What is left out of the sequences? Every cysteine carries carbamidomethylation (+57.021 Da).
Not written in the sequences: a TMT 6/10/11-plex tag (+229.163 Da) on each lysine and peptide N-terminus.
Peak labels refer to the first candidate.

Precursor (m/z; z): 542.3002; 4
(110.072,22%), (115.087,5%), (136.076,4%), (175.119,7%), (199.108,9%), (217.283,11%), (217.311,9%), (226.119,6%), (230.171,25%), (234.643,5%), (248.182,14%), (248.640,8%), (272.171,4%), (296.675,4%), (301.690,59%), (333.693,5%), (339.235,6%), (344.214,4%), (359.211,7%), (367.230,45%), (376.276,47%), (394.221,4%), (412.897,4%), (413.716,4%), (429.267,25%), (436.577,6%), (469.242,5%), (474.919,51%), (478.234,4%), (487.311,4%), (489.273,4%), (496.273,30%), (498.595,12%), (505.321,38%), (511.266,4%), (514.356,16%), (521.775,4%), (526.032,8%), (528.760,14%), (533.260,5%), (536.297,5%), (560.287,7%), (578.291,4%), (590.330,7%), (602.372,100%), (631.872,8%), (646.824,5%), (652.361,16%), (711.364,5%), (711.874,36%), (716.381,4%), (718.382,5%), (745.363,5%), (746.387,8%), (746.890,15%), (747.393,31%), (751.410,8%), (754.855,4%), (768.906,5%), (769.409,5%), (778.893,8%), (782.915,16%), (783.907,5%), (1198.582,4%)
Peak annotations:
mz,ion
110.072,Imm-H
226.119,internal PQ
230.171,whole tag
296.675,b3^2
301.690,y3^2
339.235,a1
367.230,b1
376.276,y1
412.897,b7^3
436.577,b8^3
474.919,b9^3
487.311,y2-18
498.595,b10^3
505.321,y2
590.330,b6^2
602.372,y3
711.874,b9^2
716.381,internal QDKD
747.393,b10^2
782.915,b11^2
Candidate sequences:
1. HPQDKDGADAAPEK - very high, 99%
PTMs: only the fixed ones | Molecular formula: C85[13C]12H155N22[15N]3O30 | Mass error: +1.5 ppm | Share of listed intensity explained: 61% | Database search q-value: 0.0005 | Protein: Ubiquitin carboxyl-terminal hydrolase MINDY-1 (Mindy1, Q5BJQ2) | Organism: Rattus norvegicus | Observed mass: 2165.172 Da

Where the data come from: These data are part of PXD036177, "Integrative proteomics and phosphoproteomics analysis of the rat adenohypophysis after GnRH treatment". The origin of the sample is Rattus norvegicus. Recorded for this sample: material: adenohypophysis; multiplexed conditions: negative control and GnRH (gonadorelin) treated. Digested with trypsin. The peptide ions were fragmented by HCD; the mass spectrometer was Q Exactive HF.